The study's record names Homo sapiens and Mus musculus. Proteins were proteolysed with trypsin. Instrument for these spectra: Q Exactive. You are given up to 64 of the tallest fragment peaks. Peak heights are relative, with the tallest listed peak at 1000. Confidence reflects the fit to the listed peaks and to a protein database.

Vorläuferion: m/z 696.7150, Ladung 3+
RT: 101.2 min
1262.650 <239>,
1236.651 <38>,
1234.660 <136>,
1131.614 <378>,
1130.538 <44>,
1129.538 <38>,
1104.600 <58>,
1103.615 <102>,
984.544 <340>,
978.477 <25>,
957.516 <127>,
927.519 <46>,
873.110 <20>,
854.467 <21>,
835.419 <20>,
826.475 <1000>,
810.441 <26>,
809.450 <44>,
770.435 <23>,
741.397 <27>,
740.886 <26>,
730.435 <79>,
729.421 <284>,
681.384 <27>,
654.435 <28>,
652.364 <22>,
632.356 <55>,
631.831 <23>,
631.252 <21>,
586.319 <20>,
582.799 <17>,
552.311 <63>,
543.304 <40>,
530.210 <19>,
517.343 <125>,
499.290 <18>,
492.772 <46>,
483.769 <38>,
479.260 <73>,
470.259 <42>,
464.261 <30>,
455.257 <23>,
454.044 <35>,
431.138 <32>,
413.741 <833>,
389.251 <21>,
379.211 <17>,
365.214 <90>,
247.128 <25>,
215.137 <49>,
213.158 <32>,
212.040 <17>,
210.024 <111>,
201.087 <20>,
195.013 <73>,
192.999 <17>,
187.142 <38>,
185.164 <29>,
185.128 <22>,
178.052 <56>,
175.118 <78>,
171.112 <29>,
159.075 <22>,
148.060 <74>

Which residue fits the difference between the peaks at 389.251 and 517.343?
A residue mass of 128.095, that of lysine (K), matches the observed gap of 128.092.

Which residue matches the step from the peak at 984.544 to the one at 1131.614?
gap=147.070; residue=phenylalanine (F); residue mass=147.068

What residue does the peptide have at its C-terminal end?
Arginine (R)

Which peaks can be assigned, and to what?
{"int. TG": 159.075, "b2": 171.112, "y1": 175.118, "int. AL": 185.128, "int. TL-28": 187.142, "int. TL": 215.137, "y6(2+)": 365.214, "y3": 389.251, "b8(2+)": 413.741, "b9-18(2+)": 455.257, "b9(2+)": 464.261, "y8-18(2+)": 470.259, "y8(2+)": 479.260, "b10-18(2+)": 483.769, "b10(2+)": 492.772, "y4": 517.343, "b12(2+)": 631.831, "int. PPDKIT": 652.364, "b6": 654.435, "y6": 729.421, "b8-17": 809.450, "b8": 826.475, "b9": 927.519, "y8": 957.516, "b10": 984.544, "a11": 1103.615, "b11": 1131.614, "a12": 1234.660, "b12": 1262.650}

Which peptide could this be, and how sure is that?
VALRTLGDTGFMPPDKITR
Estimated confidence: almost certain

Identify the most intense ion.
The m/z 826.475 peak is b8, meaning the first 8 residues (VALRTLGD), charge 1+.